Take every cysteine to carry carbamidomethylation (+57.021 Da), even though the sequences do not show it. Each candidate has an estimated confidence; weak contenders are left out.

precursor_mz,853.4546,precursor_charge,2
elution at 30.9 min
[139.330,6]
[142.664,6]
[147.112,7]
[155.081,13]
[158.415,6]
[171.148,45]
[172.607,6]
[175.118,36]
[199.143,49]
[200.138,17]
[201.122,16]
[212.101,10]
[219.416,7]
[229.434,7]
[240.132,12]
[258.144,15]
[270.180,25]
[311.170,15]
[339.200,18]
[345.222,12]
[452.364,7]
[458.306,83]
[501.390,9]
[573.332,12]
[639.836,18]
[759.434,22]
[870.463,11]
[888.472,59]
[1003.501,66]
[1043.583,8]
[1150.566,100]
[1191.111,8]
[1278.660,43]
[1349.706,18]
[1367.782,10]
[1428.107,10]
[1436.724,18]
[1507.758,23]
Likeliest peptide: VVASAKFDESVDIAVR
Probability: 99%
Modified residues: none
Formula: C75H124N20O25
Theoretical neutral mass: 1704.9046 Da
Error: -5.9 ppm
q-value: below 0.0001
Organism: Flavobacterium johnsoniae
Neutral mass: 1704.895 Da
Interpreted peaks: 171.148 [a2]; 175.118 [y1]; 199.143 [b2]; 200.138 [int(AK)]; 240.132 [int(VAS-H2O)]; 258.144 [int(VAS)]; 270.180 [b3]; 339.200 [b4-H2O]; 345.222 [y3]; 458.306 [y4]; 573.332 [y5]; 639.836 [y11(2+)]; 759.434 [y7]; 870.463 [y8-H2O]; 888.472 [y8]; 1003.501 [y9]; 1150.566 [y10]; 1278.660 [y11]; 1349.706 [y12]; 1436.724 [y13]; 1507.758 [y14]

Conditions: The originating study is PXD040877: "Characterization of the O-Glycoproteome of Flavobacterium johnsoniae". The analysed material came from Flavobacterium johnsoniae UW101. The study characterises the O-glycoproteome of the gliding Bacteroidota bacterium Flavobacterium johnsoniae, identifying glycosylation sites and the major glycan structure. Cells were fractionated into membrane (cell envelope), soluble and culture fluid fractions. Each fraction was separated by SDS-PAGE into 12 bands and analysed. Proteolysis: trypsin. The instrument used was Orbitrap Fusion Lumos.